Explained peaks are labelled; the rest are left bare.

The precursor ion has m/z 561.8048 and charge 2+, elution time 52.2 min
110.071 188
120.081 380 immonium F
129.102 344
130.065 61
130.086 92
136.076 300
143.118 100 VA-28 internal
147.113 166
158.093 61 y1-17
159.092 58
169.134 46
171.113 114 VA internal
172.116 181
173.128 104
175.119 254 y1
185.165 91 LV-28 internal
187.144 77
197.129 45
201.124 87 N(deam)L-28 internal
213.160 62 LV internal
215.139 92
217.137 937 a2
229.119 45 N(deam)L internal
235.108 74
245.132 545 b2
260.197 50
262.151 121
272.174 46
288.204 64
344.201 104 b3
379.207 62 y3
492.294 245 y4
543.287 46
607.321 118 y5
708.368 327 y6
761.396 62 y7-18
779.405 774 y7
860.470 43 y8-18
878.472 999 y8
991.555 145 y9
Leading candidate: MLVATN(deam)LFGR
P(correct): 99%
Modifications: deamidation on N6
Intensity explained: 72%
Backbone bonds with an ion: 8 of 9
Order not shown by the fragments: F8-G9

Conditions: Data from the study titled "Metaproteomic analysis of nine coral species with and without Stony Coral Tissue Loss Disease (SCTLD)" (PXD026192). Protease for the digest: trypsin. Run on Orbitrap Fusion Lumos.